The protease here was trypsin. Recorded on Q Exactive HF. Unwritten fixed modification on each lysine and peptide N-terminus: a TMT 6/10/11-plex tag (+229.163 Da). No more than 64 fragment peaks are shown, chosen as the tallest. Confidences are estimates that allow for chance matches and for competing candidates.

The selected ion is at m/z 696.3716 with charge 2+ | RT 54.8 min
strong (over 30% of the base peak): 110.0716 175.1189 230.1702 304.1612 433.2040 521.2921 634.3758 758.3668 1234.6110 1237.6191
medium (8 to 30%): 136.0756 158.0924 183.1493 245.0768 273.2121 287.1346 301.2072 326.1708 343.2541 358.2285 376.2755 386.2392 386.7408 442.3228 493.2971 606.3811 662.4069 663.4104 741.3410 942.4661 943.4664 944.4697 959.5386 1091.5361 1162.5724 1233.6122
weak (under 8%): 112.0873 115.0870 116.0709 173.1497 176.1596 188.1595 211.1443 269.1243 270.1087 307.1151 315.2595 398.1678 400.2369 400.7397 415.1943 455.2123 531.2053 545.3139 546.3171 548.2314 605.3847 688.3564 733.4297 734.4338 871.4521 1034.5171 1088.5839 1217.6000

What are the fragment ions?
- 112.0873: immonium R-NH3
- 136.0756: immonium Y
- 158.0924: y1-NH3
- 175.1189: y1
- 183.1493: int(IP-CO)
- 211.1443: int(IP)
- 230.1702: intact tag
- 245.0768: int(DE)
- 273.2121: a1
- 287.1346: y2-NH3
- 301.2072: b1
- 304.1612: y2
- 326.1708: int(PID)
- 358.2285: b2
- 415.1943: y3-H2O
- 433.2040: y3
- 455.2123: int(PIDE)
- 493.2971: a3
- 521.2921: b3
- 531.2053: y4-NH3
- 548.2314: y4
- 606.3811: a4
- 634.3758: b4
- 741.3410: y6-NH3
- 758.3668: y6
- 871.4521: y7
- 959.5386: b7
- 1034.5171: y8
- 1088.5839: b8
- 1091.5361: y9

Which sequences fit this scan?
AGYIPIDEER, 0.99

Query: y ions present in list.
y1, y2, y3, y4, y6, y7, y8 and y9.

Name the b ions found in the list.
b1, b2, b3, b4, b7 and b8.

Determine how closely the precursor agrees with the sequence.
Theoretical m/z 696.3720; mass error -0.6 ppm.